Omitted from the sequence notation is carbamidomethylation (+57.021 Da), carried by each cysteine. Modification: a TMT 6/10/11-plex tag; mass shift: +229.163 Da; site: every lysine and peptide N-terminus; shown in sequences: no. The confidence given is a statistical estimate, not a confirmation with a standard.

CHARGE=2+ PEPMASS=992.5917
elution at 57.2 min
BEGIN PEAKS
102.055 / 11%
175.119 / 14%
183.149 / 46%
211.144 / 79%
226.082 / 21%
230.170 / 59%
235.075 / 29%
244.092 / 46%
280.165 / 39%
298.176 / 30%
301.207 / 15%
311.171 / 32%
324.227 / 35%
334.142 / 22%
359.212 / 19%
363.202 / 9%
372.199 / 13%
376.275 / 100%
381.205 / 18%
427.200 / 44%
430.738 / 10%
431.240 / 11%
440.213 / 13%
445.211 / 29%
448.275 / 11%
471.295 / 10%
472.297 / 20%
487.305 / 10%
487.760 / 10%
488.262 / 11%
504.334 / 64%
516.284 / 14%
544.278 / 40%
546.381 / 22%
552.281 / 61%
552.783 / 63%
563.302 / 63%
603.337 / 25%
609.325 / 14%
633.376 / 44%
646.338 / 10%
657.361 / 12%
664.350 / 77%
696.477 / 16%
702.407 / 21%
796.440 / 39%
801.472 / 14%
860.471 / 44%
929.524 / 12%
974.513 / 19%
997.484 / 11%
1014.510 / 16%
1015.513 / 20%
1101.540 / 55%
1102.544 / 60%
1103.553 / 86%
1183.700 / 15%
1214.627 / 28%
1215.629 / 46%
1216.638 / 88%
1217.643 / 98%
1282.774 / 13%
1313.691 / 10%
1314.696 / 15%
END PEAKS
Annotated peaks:
ion	m/z
y1	175.12
y6	696.48
y11	1183.70
y12	1282.77
b1	359.21
b2	472.30
b3	603.34
b4	702.41
b5	801.47
y12-NH3++	633.38
imm. E	102.06
cleaved tag	230.17
Top hit: ELMVVGTTLDVLPLVR, 0.90
Modified residues: only the fixed ones
Mass error: +2.4 ppm
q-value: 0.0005
Precursor neutral mass: 1983.169 Da

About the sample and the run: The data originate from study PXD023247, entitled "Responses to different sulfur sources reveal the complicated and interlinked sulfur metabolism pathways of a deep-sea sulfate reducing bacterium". The origin of the sample is Oceanidesulfovibrio marinus. Sample details: run type: fraction series; strain: CS1; material: cells. For digestion, trypsin was used. The spectra come from Q Exactive Plus, and fragmentation was by HCD.